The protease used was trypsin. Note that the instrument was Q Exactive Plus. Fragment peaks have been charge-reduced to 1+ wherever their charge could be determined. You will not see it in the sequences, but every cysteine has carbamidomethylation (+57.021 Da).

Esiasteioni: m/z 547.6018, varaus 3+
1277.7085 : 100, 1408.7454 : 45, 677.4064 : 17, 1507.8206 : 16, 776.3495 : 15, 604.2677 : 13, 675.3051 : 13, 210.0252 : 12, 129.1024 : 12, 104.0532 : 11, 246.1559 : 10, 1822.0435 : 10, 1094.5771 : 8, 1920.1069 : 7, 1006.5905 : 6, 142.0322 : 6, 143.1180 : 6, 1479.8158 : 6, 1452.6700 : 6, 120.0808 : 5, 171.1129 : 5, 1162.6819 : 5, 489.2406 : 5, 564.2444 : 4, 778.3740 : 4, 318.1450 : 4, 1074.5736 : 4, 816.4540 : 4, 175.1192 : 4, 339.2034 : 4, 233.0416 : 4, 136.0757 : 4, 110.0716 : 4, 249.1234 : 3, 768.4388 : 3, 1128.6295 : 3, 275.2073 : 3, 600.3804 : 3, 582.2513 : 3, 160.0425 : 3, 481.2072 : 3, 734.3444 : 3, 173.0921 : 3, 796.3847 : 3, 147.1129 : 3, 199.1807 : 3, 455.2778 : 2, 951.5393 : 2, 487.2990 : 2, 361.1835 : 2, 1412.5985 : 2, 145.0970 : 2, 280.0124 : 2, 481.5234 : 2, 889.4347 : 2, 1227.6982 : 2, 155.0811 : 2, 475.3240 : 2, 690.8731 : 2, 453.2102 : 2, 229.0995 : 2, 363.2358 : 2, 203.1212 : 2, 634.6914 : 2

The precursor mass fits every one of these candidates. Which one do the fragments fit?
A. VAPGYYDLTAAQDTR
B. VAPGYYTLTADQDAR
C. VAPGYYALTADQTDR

B.

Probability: 99%
What each peak is: 175.12 -> y1 +R; 246.16 -> y2 +A; 361.18 -> y3 +D; 489.24 -> y4 +Q; 604.27 -> y5 +D; 675.31 -> y6 +A; 776.35 -> y7 +T; 889.43 -> y8 +L; 171.11 -> b2 +VA; 1452.67 -> y13-H2O; 734.34 -> b7-H2O; 143.12 -> a2; 136.08 -> imm. Y